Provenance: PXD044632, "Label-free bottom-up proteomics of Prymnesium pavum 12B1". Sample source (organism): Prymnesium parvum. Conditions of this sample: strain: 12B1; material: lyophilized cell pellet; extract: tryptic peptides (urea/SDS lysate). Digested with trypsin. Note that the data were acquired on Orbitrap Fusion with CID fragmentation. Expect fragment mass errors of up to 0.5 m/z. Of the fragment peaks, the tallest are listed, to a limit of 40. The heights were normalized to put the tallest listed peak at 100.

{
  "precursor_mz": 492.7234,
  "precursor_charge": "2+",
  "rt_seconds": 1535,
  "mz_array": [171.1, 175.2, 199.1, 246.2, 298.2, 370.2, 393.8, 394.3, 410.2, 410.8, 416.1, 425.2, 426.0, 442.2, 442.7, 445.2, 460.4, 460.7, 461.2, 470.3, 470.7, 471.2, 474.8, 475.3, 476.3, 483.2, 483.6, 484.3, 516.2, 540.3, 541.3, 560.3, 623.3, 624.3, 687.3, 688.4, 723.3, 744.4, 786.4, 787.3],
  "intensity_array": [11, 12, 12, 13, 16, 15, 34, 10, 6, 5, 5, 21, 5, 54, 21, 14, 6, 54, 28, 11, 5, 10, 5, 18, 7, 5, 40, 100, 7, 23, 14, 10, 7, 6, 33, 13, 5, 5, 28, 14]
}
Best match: TPVM[Oxidation]DSYR
Probability correct: 0.99
Modified residues: oxidation on M4; Chemical formula: C41H65N11O15S; Calculated monoisotopic mass: 983.4382 Da; Mass error: -6.1 ppm; Explained intensity: 47%; Organism: Prymnesium parvum; Precursor neutral mass: 983.432 Da; Residues the ladder does not order: S6-Y7
Ions assigned: a2 = 171.1, y1 = 175.2, b2 = 199.1, b3 = 298.2, y6++ = 393.8, y3 = 425.2, y7++ = 442.2, b4 = 445.2, parent-H2O++ = 483.6, y4 = 540.3, b5 = 560.3, y5 = 687.3, y5 13C = 688.4, y6 = 786.4, y6 13C = 787.3